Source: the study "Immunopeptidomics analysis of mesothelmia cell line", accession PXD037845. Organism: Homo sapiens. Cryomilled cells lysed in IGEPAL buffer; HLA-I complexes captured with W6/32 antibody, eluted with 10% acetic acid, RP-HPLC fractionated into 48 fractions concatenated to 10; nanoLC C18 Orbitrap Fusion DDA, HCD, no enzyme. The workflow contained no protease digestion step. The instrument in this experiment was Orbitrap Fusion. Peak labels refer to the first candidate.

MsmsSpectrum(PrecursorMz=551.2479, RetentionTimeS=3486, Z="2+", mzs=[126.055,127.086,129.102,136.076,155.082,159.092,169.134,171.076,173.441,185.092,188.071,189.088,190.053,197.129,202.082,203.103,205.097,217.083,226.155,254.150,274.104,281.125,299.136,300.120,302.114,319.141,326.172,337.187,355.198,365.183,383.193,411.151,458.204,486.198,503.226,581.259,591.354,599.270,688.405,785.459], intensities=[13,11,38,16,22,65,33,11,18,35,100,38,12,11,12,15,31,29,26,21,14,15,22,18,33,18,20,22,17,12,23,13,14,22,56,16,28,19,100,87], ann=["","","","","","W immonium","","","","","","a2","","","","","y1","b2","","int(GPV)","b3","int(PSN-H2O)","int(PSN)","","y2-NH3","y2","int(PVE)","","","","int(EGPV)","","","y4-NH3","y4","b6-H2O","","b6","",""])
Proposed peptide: SEGPVEPSNW 0.99
PTMs: none
Molecular formula: C48H68N12O18
Precursor error: +3.4 ppm
Cleavages seen: 5 of 9
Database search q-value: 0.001
From protein: YLP motif-containing protein 1 (YLPM1, P49750)
Neutral mass: 1100.481 Da
Order not fixed by the main ion series: S1-E2, P4-E6, P7-S8